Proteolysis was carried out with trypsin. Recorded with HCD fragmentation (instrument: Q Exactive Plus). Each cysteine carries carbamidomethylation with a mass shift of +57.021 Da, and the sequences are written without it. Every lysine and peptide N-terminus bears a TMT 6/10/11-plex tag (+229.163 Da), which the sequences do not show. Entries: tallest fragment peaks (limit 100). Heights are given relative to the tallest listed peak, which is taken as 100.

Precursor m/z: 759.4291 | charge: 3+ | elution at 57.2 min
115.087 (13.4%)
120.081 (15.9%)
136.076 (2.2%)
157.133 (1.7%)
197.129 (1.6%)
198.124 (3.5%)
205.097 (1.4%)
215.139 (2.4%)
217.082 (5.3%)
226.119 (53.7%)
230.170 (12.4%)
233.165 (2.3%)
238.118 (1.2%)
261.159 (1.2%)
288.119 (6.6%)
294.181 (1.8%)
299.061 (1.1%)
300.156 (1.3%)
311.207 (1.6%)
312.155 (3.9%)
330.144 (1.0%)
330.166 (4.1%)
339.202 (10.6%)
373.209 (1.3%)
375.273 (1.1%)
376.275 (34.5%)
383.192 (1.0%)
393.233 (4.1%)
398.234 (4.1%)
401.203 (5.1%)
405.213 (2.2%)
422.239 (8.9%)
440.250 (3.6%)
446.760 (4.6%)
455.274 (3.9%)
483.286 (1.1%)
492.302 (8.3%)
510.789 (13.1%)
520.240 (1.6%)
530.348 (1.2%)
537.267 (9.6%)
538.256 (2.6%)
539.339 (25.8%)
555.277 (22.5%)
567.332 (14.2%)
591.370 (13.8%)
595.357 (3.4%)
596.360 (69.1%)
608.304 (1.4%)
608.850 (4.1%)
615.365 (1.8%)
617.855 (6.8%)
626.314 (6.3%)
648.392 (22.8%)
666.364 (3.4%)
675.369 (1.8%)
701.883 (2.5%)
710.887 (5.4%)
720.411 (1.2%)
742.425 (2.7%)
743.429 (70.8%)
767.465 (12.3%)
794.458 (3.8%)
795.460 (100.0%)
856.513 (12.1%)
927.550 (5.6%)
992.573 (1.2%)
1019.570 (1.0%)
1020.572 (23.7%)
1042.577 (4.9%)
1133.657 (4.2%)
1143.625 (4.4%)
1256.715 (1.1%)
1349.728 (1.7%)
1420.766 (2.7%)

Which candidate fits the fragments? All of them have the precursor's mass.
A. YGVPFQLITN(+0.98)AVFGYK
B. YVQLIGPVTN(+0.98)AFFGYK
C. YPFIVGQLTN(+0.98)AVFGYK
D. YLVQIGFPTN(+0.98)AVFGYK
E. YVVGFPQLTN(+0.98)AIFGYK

Result: E, YVVGFPQLTN(+0.98)AIFGYK. Ion matches (b and y): 6 for A, 6 for B, 5 for C, 5 for D and 18 for E.

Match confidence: 99%
Peak assignments: 376.275 y1, 539.339 y2, 596.360 y3, 743.429 y4, 856.513 y5, 927.550 y6, 1042.577 y7, 1143.625 y8, 1256.715 y9, 393.233 b1, 492.302 b2, 591.370 b3, 648.392 b4, 795.460 b5, 1020.572 b7, 1133.657 b8, 1349.728 b10, 1420.766 b11, 767.465 a5, 992.573 a7, 197.129 internal-LT-18, 198.124 internal-PQ-28, 205.097 internal-GF, 215.139 internal-LT, 217.082 internal-TN(+0.98), 226.119 internal-PQ, 233.165 internal-IF-28, 261.159 internal-IF, 288.119 internal-TN(+0.98)A, 300.156 internal-N(+0.98)AI, 312.155 internal-LTN(+0.98)-18, 330.166 internal-LTN(+0.98), 339.202 internal-PQL, 401.203 internal-LTN(+0.98)A, 440.250 internal-PQLT, 555.277 internal-PQLTN(+0.98), 626.314 internal-PQLTN(+0.98)A, 120.081 F immonium, 136.076 Y immonium, 230.170 intact tag